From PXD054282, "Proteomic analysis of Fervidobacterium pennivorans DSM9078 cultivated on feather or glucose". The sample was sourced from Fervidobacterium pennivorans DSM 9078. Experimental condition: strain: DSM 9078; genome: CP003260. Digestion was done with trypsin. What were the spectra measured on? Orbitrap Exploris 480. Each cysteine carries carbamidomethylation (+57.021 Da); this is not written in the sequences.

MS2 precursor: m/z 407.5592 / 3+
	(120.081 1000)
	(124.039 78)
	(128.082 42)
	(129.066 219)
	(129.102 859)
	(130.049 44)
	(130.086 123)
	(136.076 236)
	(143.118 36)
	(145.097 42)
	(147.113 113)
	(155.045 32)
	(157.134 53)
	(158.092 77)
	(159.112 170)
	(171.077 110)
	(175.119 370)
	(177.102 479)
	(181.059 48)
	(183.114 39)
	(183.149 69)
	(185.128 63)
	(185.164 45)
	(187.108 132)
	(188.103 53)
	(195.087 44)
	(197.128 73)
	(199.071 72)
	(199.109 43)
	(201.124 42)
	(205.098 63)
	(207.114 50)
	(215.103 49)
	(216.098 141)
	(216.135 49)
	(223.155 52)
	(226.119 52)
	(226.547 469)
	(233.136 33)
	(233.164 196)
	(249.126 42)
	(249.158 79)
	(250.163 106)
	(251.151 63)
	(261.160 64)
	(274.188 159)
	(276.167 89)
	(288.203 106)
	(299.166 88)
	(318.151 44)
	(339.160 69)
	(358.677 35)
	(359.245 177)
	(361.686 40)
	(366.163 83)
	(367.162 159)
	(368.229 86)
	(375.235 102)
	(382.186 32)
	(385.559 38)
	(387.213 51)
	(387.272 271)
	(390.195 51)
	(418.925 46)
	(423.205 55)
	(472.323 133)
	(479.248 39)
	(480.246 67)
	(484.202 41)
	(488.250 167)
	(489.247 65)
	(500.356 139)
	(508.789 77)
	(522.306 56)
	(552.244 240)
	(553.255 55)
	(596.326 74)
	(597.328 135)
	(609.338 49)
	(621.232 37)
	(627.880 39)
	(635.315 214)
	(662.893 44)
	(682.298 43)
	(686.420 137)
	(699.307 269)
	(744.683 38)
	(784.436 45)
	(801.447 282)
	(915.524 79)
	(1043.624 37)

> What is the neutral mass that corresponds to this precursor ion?
Multiplying (m/z − 1.00728) by 3 gives a neutral mass of 1219.656 Da.

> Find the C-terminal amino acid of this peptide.
Arginine, written R.

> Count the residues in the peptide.
11 residues in total.

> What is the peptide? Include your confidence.
* GFSKDGELLVR (almost certain, 99%)

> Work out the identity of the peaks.
- imm F, 120.081
- y(1)-NH3, 158.092
- y(1), 175.119
- a(2), 177.102
- b(2), 205.098
- y(2), 274.188
- y(3), 387.272
- y(4), 500.356
- y(9)^2, 508.789
- y(6), 686.420
- y(7), 801.447

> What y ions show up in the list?
y1, y2, y3, y4, y6, y7 and y9.

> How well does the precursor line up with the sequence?
With a calculated m/z of 407.5593, the error comes to -0.3 ppm.